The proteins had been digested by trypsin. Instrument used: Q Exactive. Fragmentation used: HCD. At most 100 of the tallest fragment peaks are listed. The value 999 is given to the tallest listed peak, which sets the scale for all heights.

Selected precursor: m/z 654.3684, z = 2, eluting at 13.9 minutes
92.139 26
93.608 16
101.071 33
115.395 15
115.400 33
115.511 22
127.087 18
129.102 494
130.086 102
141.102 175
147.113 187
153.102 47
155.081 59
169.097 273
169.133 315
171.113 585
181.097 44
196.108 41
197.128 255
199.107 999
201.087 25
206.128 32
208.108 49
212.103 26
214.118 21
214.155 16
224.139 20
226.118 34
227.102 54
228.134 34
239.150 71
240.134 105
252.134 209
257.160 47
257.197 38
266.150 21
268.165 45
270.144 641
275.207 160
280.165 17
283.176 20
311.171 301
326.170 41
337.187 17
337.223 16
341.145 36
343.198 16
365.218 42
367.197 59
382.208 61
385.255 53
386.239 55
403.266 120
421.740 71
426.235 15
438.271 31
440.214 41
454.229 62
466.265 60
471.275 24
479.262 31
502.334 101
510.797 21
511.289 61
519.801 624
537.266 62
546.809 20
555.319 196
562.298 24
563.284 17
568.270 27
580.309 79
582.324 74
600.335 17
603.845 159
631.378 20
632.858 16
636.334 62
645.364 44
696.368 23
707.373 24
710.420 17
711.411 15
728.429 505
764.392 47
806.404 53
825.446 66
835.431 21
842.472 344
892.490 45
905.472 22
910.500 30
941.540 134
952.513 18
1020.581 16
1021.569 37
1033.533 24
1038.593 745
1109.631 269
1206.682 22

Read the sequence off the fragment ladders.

Precursor (2+) at m/z 654.3684: neutral mass 1306.722 Da.

Stepping through the y ions from the C-terminus, beginning from water plus a proton (19.018):
y1 147.113: +128.095 = K
y2 275.207: +128.094 = K
y3 403.266: +128.059 = Q
y4 502.334: +99.068 = V
y5 631.378: +129.044 = E
y6 728.429: +97.051 = P
y7 842.472: +114.043 = N
y8 941.540: +99.068 = V
y9 1038.593: +97.053 = P
y10 1109.631: +71.038 = A
y11 1206.682: +97.051 = P
Step from the last y ion to MH+: 101.05 = T

Beginning at a proton (1.007), read the b ions from the N-terminus:
b2 199.107: +198.100 = a gap, perhaps P + T
b3 270.144: +71.037 = A
b4 367.197: +97.053 = P
b5 466.265: +99.068 = V
b6 580.309: +114.044 = N
b8 806.404: +226.095 = a gap, perhaps E + P
b9 905.472: +99.068 = V
b10 1033.533: +128.061 = Q
From the end of the b ladder to the whole peptide (MH+, less water): 256.19 = a mass that would fit K + K

The peptide comes out as TPAPVNPEVQKK, calculated mass 1306.725 Da.

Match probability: 0.99
Peaks accounted for: y1 = 147.113, y2 = 275.207, y3 = 403.266, y4 = 502.334, y5 = 631.378, y6 = 728.429, y7 = 842.472, y7^2 = 421.740, y8 = 941.540, y8^2 = 471.275, y9 = 1038.593, y9^2 = 519.801, y10 = 1109.631, y10^2 = 555.319, y11 = 1206.682, y11^2 = 603.845, b2 = 199.107, b3 = 270.144, b4 = 367.197, b5 = 466.265, b6 = 580.309, b8 = 806.404, b9 = 905.472, b10 = 1033.533, y1-18 = 129.102, y1-17 = 130.086, y2-18 = 257.197, y3-18 = 385.255, y3-17 = 386.239, y6-18 = 710.420, y7-17 = 825.446, y9-18 = 1020.581, y9-17 = 1021.569, y9-18^2 = 510.797, y9-17^2 = 511.289, y10-17^2 = 546.809, b2-18 = 181.097, b3-18 = 252.134, b6-18 = 562.298, b6-17 = 563.284, a2 = 171.113, a5 = 438.271, prec-18^2 = 645.364, internal PA-28 = 141.102, internal PA = 169.097, internal PV-28 = 169.133, internal PV = 197.128, internal NP = 212.103, internal VN = 214.118, internal PE = 227.102, internal VQ = 228.134, internal QK = 257.160, internal PAP = 266.150, internal APV = 268.165, internal PVN = 311.171, internal PEV = 326.170, internal NPE = 341.145, internal PAPV = 365.218, internal APVN = 382.208, internal VNPE = 440.214, internal PEVQ = 454.229, internal PAPVN = 479.262, internal PVNPE = 537.266, internal PEVQK = 582.324, internal PVNPEV = 636.334, immonium Q = 101.071